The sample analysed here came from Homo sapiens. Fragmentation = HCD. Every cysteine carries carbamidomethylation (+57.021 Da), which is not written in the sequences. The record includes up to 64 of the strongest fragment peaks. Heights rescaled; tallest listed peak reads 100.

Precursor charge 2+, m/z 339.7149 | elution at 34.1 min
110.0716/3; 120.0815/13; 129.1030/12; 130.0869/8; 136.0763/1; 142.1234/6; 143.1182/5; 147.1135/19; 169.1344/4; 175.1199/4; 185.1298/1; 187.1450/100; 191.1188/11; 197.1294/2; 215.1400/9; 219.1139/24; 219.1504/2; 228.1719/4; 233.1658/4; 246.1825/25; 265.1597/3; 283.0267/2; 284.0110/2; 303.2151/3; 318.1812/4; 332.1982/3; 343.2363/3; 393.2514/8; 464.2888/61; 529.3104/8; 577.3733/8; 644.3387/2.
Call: TIAFVK 0.99
Modifications: none
Elemental formula: C33H55N7O8
Intensity explained: 86%
Cleavages seen: 5 of 5
Residues the ladder does not order: none
Peaks accounted for:
Imm-F: 120.0815
y1-18: 129.1030
y1-17: 130.0869
y1: 147.1135
internal-IA: 185.1298
a2: 187.1450
internal-AF-28: 191.1188
b2-18: 197.1294
b2: 215.1400
internal-AF: 219.1139
y2-18: 228.1719
y2: 246.1825
internal-AFV: 318.1812
internal-IAF: 332.1982
y3: 393.2514
y4: 464.2888
y5: 577.3733